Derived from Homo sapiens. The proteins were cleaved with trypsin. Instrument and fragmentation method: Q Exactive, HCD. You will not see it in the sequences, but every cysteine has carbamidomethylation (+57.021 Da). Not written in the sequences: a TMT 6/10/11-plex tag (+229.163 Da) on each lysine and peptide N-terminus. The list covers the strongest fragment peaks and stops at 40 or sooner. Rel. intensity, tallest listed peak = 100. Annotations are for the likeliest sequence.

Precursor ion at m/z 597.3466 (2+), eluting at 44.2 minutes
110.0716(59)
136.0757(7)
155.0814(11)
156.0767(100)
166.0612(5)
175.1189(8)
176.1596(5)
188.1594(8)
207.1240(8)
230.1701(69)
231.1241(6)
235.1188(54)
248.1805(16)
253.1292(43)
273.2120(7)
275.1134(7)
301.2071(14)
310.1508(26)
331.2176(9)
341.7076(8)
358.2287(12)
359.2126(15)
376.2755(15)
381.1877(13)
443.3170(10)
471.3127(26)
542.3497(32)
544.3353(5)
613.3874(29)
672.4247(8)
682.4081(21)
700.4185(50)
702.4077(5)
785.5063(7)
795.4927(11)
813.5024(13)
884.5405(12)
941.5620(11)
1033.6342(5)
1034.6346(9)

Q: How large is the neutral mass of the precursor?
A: From (m/z − 1.00728) × 2 we get 1192.679 Da.

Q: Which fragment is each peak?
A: 110.0716 immonium H, 155.0814 int. GP, 156.0767 y1, 230.1701 tag ion, 235.1188 y2-H2O, 253.1292 y2, 273.2120 a1, 301.2071 b1, 310.1508 y3, 358.2287 b2, 381.1877 y4, 443.3170 a3, 471.3127 b3, 542.3497 b4, 613.3874 b5, 672.4247 a6, 682.4081 b6-H2O, 700.4185 b6, 785.5063 a7, 795.4927 b7-H2O, 813.5024 b7, 884.5405 b8, 941.5620 b9

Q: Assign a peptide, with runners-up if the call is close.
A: AGLAASLAGPH
P(correct): 99%